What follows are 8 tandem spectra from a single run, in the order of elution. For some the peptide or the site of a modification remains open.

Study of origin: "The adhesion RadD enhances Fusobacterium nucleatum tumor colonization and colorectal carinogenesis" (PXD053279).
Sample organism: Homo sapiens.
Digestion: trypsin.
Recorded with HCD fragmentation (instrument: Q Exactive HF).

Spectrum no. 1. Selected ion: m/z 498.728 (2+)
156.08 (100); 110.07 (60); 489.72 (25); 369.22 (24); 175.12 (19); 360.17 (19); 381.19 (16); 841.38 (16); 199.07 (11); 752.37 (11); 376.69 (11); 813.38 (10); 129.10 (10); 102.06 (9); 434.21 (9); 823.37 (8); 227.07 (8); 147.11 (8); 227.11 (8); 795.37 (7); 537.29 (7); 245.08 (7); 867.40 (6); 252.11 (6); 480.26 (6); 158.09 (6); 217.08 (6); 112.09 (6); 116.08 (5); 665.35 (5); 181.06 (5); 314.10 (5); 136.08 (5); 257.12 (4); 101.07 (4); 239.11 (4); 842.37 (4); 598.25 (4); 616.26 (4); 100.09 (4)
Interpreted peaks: 156.08 -> y1 +H, 227.11 -> y2 +A, 381.19 -> y4 +PG, 537.29 -> y5 +R, 665.35 -> y6 +Q, 752.37 -> y7 +S, 376.69 -> y7++, 867.40 -> y8 +D, 434.21 -> y8++, 245.08 -> b2 +ED, 616.26 -> b5 +SQR, 841.38 -> b8 +PGA, 227.07 -> b2-H2O, 314.10 -> b3-H2O, 598.25 -> b5-H2O, 823.37 -> b8-H2O, 102.06 -> a1, 217.08 -> a2, 813.38 -> a8, 489.72 -> precursor-H2O++, 101.07 -> imm(Q), 110.07 -> imm(H), 112.09 -> imm(R-NH3)
Proposed peptide: EDSQRPGAH (near certain)
Molecular formula: C39H61N15O16
Calculated monoisotopic mass: 995.4421 Da
Explained intensity: 70%
Peptide ends: one end was not made by the enzyme

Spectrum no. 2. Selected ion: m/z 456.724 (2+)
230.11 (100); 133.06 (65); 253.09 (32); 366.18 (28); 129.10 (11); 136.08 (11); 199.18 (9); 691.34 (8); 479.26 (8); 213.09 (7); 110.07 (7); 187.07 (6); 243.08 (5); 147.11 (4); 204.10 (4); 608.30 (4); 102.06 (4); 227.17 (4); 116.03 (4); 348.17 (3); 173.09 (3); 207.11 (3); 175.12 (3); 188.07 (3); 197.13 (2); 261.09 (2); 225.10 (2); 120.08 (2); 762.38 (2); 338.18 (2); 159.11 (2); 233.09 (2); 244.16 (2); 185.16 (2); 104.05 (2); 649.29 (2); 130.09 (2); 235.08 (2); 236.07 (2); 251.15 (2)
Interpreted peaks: 133.06 -> y1 +N, 204.10 -> y2 +A, 253.09 -> b2 +DH, 366.18 -> b3 +I, 479.26 -> b4 +I, 608.30 -> b5 +E, 116.03 -> y1-NH3, 187.07 -> y2-NH3, 235.08 -> b2-H2O, 348.17 -> b3-H2O, 691.34 -> b6-H2O, 762.38 -> b7-H2O, 225.10 -> a2, 338.18 -> a3, 173.09 -> TA internal, 199.18 -> II-CO internal, 227.17 -> II internal, 251.15 -> HI internal, 102.06 -> imm(E), 110.07 -> imm(H)
Proposed peptide: DHIIETAN (near certain)
Molecular formula: C38H61N11O15
Calculated monoisotopic mass: 911.4349 Da
Explained intensity: 54%
Peptide ends: one end was not made by the enzyme

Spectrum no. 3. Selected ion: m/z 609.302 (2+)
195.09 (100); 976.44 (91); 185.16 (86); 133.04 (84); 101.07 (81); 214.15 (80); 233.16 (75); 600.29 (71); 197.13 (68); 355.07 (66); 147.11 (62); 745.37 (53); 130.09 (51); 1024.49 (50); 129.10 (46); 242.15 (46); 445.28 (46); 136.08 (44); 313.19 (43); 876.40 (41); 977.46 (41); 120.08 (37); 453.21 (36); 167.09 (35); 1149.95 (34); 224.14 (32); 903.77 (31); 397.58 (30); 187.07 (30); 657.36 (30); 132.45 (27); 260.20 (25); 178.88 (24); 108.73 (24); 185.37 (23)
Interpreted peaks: 147.11 -> y1 +K, 260.20 -> y2 +L, 445.28 -> y4 +GQ, 453.21 -> y8++, 976.44 -> y9 +A, 242.15 -> b2 +QL, 313.19 -> b3 +A, 129.10 -> y1-H2O, 130.09 -> y1-NH3, 224.14 -> b2-H2O, 101.07 -> a1, 214.15 -> a2, 600.29 -> precursor-H2O++, 133.04 -> imm(C(cam))
Proposed peptide: QLAC[Carbamidomethyl]GQDGQLK (near certain)
Molecular formula: C49H84N16O18S
Calculated monoisotopic mass: 1216.5870 Da
Explained intensity: 46%
Peptide ends: one end was not made by the enzyme

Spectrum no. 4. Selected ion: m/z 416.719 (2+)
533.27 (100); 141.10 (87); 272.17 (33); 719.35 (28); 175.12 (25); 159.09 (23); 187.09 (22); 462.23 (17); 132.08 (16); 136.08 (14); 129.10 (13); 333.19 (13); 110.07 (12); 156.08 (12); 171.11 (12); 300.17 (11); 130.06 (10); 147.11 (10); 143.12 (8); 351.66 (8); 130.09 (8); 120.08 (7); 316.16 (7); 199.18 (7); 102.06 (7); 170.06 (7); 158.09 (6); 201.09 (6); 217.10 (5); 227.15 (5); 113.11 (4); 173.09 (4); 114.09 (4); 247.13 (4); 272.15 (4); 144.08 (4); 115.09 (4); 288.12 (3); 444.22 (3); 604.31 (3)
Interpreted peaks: 175.12 -> y1 +R, 333.19 -> y3 +SA, 462.23 -> y4 +E, 533.27 -> y5 +A, 719.35 -> y6 +W, 300.17 -> b2 +LW, 158.09 -> y1-NH3, 316.16 -> y3-NH3, 444.22 -> y4-H2O, 351.66 -> y6-NH3++, 272.17 -> a2, 173.09 -> AE-CO internal, 201.09 -> AE internal, 288.12 -> AES internal, 102.06 -> imm(E), 159.09 -> imm(W)
Proposed peptide: LWAESAR (near certain)
Molecular formula: C37H57N11O11
Calculated monoisotopic mass: 831.4239 Da
Explained intensity: 51%

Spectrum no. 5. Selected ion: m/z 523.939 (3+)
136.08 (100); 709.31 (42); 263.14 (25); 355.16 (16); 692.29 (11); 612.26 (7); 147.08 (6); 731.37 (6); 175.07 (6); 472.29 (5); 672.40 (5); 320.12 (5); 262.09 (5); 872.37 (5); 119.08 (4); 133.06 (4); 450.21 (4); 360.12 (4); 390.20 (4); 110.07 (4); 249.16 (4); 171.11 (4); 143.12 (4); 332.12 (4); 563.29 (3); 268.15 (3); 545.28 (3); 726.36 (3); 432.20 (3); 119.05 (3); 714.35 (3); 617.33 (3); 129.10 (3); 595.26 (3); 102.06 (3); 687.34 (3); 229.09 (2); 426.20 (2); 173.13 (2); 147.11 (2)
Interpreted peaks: 147.11 -> y1 +K, 390.20 -> y3 +NE, 617.33 -> y5 +NL, 731.37 -> y6 +N, 450.21 -> b4, 563.29 -> b5 +I, 726.36 -> b6 +Y, 129.10 -> y1-H2O, 714.35 -> y6-NH3, 432.20 -> b4-H2O, 545.28 -> b5-H2O, 229.09 -> NN internal, 102.06 -> imm(E), 110.07 -> imm(H), 136.08 -> imm(Y)
Proposed peptide: PNHTIYINNLNEK (very likely)
Molecular formula: C69H108N20O22
Calculated monoisotopic mass: 1568.7947 Da
Explained intensity: 45%

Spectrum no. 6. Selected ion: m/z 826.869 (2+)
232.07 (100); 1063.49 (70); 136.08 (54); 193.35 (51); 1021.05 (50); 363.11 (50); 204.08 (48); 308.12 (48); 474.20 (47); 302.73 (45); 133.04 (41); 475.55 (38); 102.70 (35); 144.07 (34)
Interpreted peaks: 1063.49 -> y10, 232.07 -> b2 +C[Carbamidomethyl]A, 363.11 -> b3 +M, 133.04 -> a1, 204.08 -> a2
Proposed peptide: C[Carbamidomethyl]AMNINGGNTLAC[Carbamidomethyl]TR (toss-up)

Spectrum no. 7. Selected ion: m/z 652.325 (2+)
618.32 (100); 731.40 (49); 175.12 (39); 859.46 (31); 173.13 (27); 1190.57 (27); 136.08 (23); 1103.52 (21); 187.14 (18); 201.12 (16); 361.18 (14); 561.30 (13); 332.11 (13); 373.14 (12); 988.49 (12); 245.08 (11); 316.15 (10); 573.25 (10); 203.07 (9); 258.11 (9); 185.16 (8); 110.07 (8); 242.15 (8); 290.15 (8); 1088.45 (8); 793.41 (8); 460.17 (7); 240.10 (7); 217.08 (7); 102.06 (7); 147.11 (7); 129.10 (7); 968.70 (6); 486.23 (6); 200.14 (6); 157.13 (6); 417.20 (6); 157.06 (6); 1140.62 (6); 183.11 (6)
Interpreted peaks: 175.12 -> y1 +R, 290.15 -> y2 +D, 361.18 -> y3 +A, 561.30 -> y5 +SI, 618.32 -> y6 +G, 731.40 -> y7 +L, 859.46 -> y8 +Q, 1190.57 -> y11 +SDE, 201.12 -> b2 +IS, 316.15 -> b3 +D, 573.25 -> b5 +EQ, 183.11 -> b2-H2O, 173.13 -> a2, 203.07 -> SD internal, 217.08 -> DE-CO internal, 240.10 -> EQ-H2O internal, 242.15 -> QL internal, 245.08 -> DE internal, 258.11 -> EQ internal, 332.11 -> SDE internal, 373.14 -> DEQ internal, 460.17 -> SDEQ internal, 102.06 -> imm(E)
Proposed peptide: ISDEQLGSIADR (near certain)
Molecular formula: C53H90N16O22
Calculated monoisotopic mass: 1302.6416 Da
Explained intensity: 73%
Peptide ends: one end was not made by the enzyme

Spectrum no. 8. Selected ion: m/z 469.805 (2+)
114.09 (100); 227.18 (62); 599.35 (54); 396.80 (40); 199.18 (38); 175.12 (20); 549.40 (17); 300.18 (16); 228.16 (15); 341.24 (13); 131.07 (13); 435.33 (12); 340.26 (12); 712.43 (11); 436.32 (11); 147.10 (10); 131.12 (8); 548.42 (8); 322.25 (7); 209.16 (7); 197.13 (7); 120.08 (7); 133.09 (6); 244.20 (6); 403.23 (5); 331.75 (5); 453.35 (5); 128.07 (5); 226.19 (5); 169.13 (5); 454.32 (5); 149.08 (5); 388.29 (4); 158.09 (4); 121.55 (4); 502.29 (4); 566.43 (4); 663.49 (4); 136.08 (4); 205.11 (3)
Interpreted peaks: 175.12 -> y1 +R, 403.23 -> y3 +LD, 502.29 -> y4 +V, 599.35 -> y5 +P, 300.18 -> y5++, 712.43 -> y6 +I, 227.18 -> b2 +IL, 340.26 -> b3 +I, 158.09 -> y1-NH3, 209.16 -> b2-H2O, 322.25 -> b3-H2O, 199.18 -> a2, 169.13 -> PV-CO internal, 197.13 -> PV internal
Proposed peptide: ILIPVLDR (near certain)
Molecular formula: C44H79N11O11
Calculated monoisotopic mass: 937.5961 Da
Explained intensity: 44%
Peptide ends: one end was not made by the enzyme